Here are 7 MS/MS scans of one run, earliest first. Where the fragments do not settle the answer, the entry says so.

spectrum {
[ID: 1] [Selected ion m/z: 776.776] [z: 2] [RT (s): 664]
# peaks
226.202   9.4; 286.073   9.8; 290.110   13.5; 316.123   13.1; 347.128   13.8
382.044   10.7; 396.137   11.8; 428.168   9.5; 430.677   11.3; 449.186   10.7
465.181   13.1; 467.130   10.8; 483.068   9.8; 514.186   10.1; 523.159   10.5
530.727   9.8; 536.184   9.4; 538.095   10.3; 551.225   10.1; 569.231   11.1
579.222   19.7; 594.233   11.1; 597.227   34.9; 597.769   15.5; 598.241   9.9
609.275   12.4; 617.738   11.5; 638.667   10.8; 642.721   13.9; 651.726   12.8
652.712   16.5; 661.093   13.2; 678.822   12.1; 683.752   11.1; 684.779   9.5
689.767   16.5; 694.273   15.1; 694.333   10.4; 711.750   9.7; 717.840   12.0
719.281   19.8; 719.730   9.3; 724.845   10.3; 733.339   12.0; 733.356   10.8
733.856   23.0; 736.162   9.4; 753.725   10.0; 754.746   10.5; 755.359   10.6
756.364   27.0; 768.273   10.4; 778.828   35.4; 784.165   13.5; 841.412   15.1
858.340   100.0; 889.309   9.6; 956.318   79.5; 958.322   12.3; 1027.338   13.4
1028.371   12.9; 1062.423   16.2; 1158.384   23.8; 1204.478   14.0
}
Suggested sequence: SYGSMAPS(+79.97)NENC(+57.02)R
Confidence: fairly high
Modified residues: phosphorylation on S8 and carbamidomethylation on C12 | Calculated monoisotopic mass: 1551.5483 Da | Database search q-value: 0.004
Marked peaks: 449.186 -> y3, 956.318 -> y7, 1027.338 -> y8, 514.186 -> y8^2+, 1158.384 -> y9, 651.726 -> y11^2+, 597.227 -> b6, 694.273 -> b7, 858.340 -> y7-H3PO4, 1204.478 -> y11-H3PO4, 642.721 -> y11-H2O^2+, 290.110 -> b3-H2O, 579.222 -> b6-H2O, 569.231 -> a6, 768.273 -> parent-NH3^2+, 467.130 -> internal MAPS(+79.97)

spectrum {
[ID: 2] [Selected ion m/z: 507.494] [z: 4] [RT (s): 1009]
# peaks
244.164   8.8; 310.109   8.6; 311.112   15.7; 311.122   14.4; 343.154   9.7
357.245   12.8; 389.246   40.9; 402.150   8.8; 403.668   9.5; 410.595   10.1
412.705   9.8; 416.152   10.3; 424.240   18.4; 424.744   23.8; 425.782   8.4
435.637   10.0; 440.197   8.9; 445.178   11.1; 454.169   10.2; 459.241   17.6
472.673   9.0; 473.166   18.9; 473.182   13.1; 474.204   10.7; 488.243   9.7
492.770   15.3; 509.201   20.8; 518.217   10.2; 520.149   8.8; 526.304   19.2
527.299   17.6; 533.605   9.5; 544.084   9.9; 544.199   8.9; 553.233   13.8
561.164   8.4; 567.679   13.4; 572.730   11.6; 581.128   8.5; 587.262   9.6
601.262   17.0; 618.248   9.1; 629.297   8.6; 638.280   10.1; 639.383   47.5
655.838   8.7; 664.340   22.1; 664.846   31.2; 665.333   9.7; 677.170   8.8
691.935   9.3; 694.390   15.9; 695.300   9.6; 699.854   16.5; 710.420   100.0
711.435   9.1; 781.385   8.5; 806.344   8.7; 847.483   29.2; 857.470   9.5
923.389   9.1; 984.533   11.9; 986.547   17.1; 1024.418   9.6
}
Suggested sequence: GVGDHYALDDHHALHLTR
Confidence: high
Modified residues: none | Calculated monoisotopic mass: 2025.9769 Da | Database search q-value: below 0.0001
Marked peaks: 389.246 -> y3, 526.304 -> y4, 639.383 -> y5, 710.420 -> y6, 847.483 -> y7, 424.240 -> y7^2+, 984.533 -> y8, 492.770 -> y8^2+, 664.340 -> y11^2+, 699.854 -> y12^2+, 781.385 -> y13^2+, 310.109 -> internal GDH, 416.152 -> internal DHY, 459.241 -> internal HHAL, 664.846 -> y11^2+ iso1

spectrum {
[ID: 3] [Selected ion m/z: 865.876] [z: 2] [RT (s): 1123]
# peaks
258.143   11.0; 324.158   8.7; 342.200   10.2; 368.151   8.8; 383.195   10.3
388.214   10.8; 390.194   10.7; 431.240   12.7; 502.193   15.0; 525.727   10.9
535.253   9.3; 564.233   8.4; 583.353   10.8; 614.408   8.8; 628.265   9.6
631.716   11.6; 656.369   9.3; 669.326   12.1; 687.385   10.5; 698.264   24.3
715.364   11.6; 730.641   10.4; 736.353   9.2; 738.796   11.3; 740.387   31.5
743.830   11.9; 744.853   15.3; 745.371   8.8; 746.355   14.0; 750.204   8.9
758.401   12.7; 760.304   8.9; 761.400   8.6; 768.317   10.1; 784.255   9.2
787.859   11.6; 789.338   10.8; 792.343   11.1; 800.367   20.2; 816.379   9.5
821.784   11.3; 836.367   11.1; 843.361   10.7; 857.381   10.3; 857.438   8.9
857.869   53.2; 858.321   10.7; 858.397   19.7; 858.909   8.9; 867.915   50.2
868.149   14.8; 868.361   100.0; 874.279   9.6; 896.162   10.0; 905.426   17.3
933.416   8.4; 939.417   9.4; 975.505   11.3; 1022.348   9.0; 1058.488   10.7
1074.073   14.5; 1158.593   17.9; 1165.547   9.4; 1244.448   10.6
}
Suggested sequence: SQEEHSQLQEQMEK
Confidence: medium
Marked peaks: 535.253 -> y4, 792.343 -> y6, 905.426 -> y7, 698.264 -> b6, 258.143 -> y2-H2O, 525.727 -> b9-NH3^2+

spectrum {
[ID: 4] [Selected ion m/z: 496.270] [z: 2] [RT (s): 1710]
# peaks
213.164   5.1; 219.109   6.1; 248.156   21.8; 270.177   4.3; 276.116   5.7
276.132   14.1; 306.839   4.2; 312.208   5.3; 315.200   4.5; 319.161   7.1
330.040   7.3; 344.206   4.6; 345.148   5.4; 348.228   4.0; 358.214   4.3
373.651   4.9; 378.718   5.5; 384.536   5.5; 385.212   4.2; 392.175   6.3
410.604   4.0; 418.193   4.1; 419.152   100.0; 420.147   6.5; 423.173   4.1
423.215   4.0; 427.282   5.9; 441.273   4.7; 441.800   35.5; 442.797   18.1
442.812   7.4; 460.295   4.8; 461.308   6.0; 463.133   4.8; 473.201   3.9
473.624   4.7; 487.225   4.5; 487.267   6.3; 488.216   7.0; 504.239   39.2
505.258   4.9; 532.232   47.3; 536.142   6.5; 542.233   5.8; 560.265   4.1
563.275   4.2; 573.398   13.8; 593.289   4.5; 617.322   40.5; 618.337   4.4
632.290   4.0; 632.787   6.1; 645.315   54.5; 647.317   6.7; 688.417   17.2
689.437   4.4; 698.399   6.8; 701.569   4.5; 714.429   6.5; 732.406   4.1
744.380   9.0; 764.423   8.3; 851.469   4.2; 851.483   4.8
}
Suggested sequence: GT(-18.01)YDILVTK
Confidence: fairly high
Modified residues: dehydration on T2 | Calculated monoisotopic mass: 990.5386 Da | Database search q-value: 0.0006
Marked peaks: 248.156 -> y2, 573.398 -> y5, 688.417 -> y6, 851.483 -> y7, 419.152 -> b4, 532.232 -> b5, 645.315 -> b6, 744.380 -> b7, 276.132 -> a3, 504.239 -> a5, 617.322 -> a6, 487.267 -> parent-H2O^2+, 392.175 -> internal YDI, 505.258 -> internal YDIL

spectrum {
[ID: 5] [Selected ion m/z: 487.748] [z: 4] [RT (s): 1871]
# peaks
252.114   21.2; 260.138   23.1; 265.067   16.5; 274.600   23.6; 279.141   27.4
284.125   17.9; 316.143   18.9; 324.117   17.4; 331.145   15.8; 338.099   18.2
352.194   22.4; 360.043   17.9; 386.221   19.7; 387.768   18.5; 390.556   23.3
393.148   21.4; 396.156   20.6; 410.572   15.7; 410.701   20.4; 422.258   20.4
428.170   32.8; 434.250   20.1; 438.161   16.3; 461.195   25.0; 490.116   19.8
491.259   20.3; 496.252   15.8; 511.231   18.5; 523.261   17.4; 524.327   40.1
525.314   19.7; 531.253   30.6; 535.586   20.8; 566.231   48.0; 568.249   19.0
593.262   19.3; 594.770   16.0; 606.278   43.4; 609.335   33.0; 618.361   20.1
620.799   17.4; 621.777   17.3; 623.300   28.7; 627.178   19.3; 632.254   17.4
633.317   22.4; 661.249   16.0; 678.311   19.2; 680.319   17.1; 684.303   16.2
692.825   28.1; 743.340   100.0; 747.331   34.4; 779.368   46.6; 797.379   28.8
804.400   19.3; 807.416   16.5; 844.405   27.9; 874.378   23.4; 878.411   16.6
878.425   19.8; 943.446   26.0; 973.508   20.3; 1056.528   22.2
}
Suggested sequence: LTIHSGPEGLSIHDGTWK
Confidence: fairly high
Modified residues: none | Calculated monoisotopic mass: 1946.9850 Da | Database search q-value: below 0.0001
Marked peaks: 491.259 -> y4, 606.278 -> y5, 743.340 -> y6, 943.446 -> y8, 1056.528 -> y9, 609.335 -> b6

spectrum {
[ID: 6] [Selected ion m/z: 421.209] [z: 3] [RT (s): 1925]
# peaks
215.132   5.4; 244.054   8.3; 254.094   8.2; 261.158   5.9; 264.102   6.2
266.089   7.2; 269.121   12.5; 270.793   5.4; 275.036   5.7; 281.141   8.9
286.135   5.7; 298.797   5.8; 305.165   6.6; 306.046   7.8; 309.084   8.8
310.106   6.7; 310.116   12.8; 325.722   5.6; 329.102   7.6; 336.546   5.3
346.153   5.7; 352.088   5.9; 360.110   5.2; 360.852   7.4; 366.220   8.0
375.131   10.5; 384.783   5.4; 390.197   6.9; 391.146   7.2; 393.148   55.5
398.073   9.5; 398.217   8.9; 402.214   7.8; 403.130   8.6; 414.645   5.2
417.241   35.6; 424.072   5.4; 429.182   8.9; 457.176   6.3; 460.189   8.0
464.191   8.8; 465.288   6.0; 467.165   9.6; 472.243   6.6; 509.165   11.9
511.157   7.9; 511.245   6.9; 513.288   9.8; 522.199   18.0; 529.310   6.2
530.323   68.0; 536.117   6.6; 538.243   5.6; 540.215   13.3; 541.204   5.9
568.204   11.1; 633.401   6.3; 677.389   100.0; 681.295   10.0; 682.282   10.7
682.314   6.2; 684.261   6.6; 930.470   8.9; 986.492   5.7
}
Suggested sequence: FQGDHFLLER
Confidence: very low
Marked peaks: 417.241 -> y3, 530.323 -> y4, 677.389 -> y5, 986.492 -> y8, 568.204 -> b5-NH3, 305.165 -> a3, 310.116 -> internal GDH, 398.217 -> internal HFL

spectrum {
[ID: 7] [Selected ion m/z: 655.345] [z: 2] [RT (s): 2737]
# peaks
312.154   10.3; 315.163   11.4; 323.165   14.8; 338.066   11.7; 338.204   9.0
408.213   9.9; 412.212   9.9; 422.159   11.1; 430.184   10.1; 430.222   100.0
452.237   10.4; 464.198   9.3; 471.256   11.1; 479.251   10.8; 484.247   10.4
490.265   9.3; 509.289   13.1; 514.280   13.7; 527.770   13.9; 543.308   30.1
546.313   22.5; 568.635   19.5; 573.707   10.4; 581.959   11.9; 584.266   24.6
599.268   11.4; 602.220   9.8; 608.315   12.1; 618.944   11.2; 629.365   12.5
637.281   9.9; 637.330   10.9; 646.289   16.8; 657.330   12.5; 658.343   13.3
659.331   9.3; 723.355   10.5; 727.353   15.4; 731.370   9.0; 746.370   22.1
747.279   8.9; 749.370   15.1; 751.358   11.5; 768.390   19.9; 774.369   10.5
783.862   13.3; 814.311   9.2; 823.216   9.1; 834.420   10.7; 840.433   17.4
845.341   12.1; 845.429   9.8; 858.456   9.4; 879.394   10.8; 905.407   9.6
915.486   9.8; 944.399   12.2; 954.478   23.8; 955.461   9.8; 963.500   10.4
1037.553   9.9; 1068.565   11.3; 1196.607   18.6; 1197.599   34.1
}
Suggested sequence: IEINLS(-18.01)DIPEGK
Confidence: medium
Could also be: IEINLSD(-18.01)IPEGK (very low)
Marked peaks, taking the likeliest candidate: 430.222 -> y4, 543.308 -> y5, 658.343 -> y6, 727.353 -> y7, 840.433 -> y8, 954.478 -> y9, 1196.607 -> y11, 315.163 -> y3-H2O, 412.212 -> y4-H2O, 338.204 -> b3-H2O, 452.237 -> b4-H2O, 749.370 -> b7-H2O

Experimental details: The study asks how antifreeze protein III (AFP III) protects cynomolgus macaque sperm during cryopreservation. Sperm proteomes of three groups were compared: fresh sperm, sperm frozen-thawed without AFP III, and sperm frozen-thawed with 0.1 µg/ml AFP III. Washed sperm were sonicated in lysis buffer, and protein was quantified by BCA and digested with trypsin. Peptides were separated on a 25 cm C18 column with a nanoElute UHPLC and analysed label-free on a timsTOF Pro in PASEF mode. Sample details: organism: Macaca fascicularis; material: sperm. The protease used was trypsin. The instrument was timsTOF Pro.